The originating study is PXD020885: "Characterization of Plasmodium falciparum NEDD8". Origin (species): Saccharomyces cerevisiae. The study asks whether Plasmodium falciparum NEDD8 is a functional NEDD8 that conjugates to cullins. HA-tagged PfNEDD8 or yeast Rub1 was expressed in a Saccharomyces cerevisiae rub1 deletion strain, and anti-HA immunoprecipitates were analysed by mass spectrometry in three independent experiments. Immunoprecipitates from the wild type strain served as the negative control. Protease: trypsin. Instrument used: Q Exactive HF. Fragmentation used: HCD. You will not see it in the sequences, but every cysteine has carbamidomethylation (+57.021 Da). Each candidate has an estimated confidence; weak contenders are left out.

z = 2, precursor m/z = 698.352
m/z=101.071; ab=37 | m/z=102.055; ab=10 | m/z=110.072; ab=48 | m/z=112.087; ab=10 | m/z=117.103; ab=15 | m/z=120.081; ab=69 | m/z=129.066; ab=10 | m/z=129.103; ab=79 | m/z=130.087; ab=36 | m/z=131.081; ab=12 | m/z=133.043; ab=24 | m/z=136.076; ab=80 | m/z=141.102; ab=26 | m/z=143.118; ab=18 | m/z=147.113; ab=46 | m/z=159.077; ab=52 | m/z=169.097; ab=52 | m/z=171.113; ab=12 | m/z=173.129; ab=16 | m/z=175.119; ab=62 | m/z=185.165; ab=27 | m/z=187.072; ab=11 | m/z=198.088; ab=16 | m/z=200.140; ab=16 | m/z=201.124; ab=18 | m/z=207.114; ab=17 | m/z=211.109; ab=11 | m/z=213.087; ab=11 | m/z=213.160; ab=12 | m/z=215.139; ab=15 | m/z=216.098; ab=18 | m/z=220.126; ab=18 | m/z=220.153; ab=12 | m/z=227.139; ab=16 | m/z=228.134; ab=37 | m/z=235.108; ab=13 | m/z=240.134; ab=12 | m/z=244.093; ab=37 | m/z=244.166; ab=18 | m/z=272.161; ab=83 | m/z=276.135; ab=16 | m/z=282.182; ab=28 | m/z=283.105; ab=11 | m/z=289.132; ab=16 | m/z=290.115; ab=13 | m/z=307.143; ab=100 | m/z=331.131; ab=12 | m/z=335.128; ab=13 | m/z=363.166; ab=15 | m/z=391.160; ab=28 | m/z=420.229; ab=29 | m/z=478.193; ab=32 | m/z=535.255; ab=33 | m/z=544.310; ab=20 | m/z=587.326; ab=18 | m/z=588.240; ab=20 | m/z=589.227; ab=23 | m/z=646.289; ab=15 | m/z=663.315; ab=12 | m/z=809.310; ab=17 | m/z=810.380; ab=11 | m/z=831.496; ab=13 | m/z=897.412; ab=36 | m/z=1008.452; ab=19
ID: TGIVQSFQDICK (prob. 99%)
Calculated mass: 1394.6864 Da
Intensity explained: 49%
Bond coverage: 9 of 11
Protein match: AMP deaminase (AMD1, P15274)
Neutral mass: 1394.689 Da
Residues whose order the peaks leave open: T1-G2, V4-Q5
Assigned peaks:
m/z=101.071; ab=37; id=immonium Q | m/z=102.055; ab=10; id=n/a | m/z=110.072; ab=48; id=n/a | m/z=112.087; ab=10; id=n/a | m/z=117.103; ab=15; id=n/a | m/z=120.081; ab=69; id=immonium F | m/z=129.066; ab=10; id=n/a | m/z=129.103; ab=79; id=y1-H2O | m/z=130.087; ab=36; id=y1-NH3 | m/z=131.081; ab=12; id=a2 | m/z=133.043; ab=24; id=immonium C(cam) | m/z=136.076; ab=80; id=n/a | m/z=141.102; ab=26; id=n/a | m/z=143.118; ab=18; id=n/a | m/z=147.113; ab=46; id=y1 | m/z=159.077; ab=52; id=b2 | m/z=169.097; ab=52; id=n/a | m/z=171.113; ab=12; id=n/a | m/z=173.129; ab=16; id=n/a | m/z=175.119; ab=62; id=n/a | m/z=185.165; ab=27; id=n/a | m/z=187.072; ab=11; id=n/a | m/z=198.088; ab=16; id=n/a | m/z=200.140; ab=16; id=n/a | m/z=201.124; ab=18; id=n/a | m/z=207.114; ab=17; id=n/a | m/z=211.109; ab=11; id=n/a | m/z=213.087; ab=11; id=n/a | m/z=213.160; ab=12; id=n/a | m/z=215.139; ab=15; id=n/a | m/z=216.098; ab=18; id=n/a | m/z=220.126; ab=18; id=n/a | m/z=220.153; ab=12; id=n/a | m/z=227.139; ab=16; id=n/a | m/z=228.134; ab=37; id=n/a | m/z=235.108; ab=13; id=n/a | m/z=240.134; ab=12; id=n/a | m/z=244.093; ab=37; id=n/a | m/z=244.166; ab=18; id=a3 | m/z=272.161; ab=83; id=b3 | m/z=276.135; ab=16; id=n/a | m/z=282.182; ab=28; id=n/a | m/z=283.105; ab=11; id=n/a | m/z=289.132; ab=16; id=y2-H2O | m/z=290.115; ab=13; id=y2-NH3 | m/z=307.143; ab=100; id=y2 | m/z=331.131; ab=12; id=n/a | m/z=335.128; ab=13; id=n/a | m/z=363.166; ab=15; id=int QSF | m/z=391.160; ab=28; id=int FQD | m/z=420.229; ab=29; id=y3 | m/z=478.193; ab=32; id=int SFQD | m/z=535.255; ab=33; id=y4 | m/z=544.310; ab=20; id=n/a | m/z=587.326; ab=18; id=n/a | m/z=588.240; ab=20; id=n/a | m/z=589.227; ab=23; id=n/a | m/z=646.289; ab=15; id=y5-NH3 | m/z=663.315; ab=12; id=y5 | m/z=809.310; ab=17; id=n/a | m/z=810.380; ab=11; id=y6 | m/z=831.496; ab=13; id=n/a | m/z=897.412; ab=36; id=y7 | m/z=1008.452; ab=19; id=y8-NH3